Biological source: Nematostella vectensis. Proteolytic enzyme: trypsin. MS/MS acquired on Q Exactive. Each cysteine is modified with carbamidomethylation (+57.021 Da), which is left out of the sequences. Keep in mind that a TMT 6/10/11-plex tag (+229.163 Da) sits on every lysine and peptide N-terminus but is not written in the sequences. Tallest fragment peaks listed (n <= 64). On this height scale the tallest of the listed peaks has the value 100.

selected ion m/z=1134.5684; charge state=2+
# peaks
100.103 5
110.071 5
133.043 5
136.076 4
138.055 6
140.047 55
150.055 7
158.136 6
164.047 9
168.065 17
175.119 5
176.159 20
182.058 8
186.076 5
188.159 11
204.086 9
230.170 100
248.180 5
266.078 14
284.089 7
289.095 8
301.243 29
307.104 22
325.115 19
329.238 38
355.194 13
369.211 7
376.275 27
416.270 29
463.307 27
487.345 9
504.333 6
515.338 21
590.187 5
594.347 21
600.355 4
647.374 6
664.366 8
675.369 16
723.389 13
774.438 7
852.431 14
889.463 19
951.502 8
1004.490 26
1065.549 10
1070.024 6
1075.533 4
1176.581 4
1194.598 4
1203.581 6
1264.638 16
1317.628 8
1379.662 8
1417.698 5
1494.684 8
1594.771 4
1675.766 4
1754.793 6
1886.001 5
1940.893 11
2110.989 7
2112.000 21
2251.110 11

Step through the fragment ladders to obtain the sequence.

Charge 2+ and m/z 1134.5684 put the neutral mass of the precursor at 2267.122 Da.

The y-ion series, read from the C-terminus, with a start of 19.018 (water plus a proton):
y1 376.275: +357.257 = K(+229.16)
y2 463.307: +87.032 = S
y3 594.347: +131.040 = M
y4 723.389: +129.042 = E
y5 852.431: +129.042 = E
y6 951.502: +99.071 = V
y7 1065.549: +114.047 = N
y9 1264.638: +199.089 = a mass that would fit A + Q
y10 1379.662: +115.024 = D
y11 1494.684: +115.022 = D
The gap from the last y ion to the whole peptide (MH+) is 773.45, which corresponds to a gap that this step does not resolve

Stepping through the b ions from the N-terminus, beginning from a proton (1.007):
b1 329.238: +328.231 = V with the terminal +229.16
b2 416.270: +87.032 = S
b3 515.338: +99.068 = V
b4 675.369: +160.031 = C(+57.02)
b5 774.438: +99.069 = V
b6 889.463: +115.025 = D
b7 1004.490: +115.027 = D
b8 1075.533: +71.043 = A
b9 1203.581: +128.048 = Q
b10 1317.628: +114.047 = N

VSVCVDDAQNVEEMSK is the matched peptide, and its calculated mass is 2267.118 Da.

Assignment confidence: secure
What each peak is: 230.170 is intact tag | 329.238 is b1 | 416.270 is b2 | 301.243 is a1 | 376.275 is y1 | 463.307 is y2 | 1004.490 is b7 | 515.338 is b3 | 594.347 is y3 | 889.463 is b6 | 1264.638 is y9 | 675.369 is b4 | 852.431 is y5 | 723.389 is y4 | 1065.549 is y7 | 487.345 is a3 | 1379.662 is y10 | 1317.628 is b10 | 951.502 is y6 | 1494.684 is y11 | 774.438 is b5 | 1203.581 is b9 | 647.374 is a4 | 133.043 is Imm-C(cam) | 1075.533 is b8 | 1176.581 is y8-17